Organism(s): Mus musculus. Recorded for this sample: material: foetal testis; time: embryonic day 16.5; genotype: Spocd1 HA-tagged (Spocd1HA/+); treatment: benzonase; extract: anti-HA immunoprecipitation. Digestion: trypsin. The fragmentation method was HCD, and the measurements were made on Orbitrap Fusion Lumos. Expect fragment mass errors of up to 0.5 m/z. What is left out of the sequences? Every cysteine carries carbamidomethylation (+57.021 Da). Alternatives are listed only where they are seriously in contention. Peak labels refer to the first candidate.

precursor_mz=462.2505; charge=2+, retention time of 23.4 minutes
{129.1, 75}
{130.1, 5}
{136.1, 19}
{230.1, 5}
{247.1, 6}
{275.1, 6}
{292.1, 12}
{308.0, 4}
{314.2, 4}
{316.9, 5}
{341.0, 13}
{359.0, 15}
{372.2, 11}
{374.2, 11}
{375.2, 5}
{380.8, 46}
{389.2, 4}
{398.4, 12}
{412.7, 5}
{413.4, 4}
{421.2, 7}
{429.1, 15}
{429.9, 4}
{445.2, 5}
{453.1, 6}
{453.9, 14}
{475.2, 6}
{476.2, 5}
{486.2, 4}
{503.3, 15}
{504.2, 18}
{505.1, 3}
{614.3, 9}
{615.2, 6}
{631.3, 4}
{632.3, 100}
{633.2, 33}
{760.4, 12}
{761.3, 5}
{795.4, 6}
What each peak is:
374.2,y3 +ARK
503.3,y4 +E
632.3,y5 +E
760.4,y6 +K
380.8,y6 2+
292.1,b2 +YK
421.2,b3 +E
129.1,y1-H2O
486.2,y4-NH3
614.3,y5-H2O
275.1,b2-NH3
633.2,y5 M+1
761.3,y6 M+1
Candidate peptides:
- YKEEARK 75%
- KYEEARK 5%
- something else 20%
More than one peptide fits the precursor and some of the fragments.
Observed mass: 922.486 Da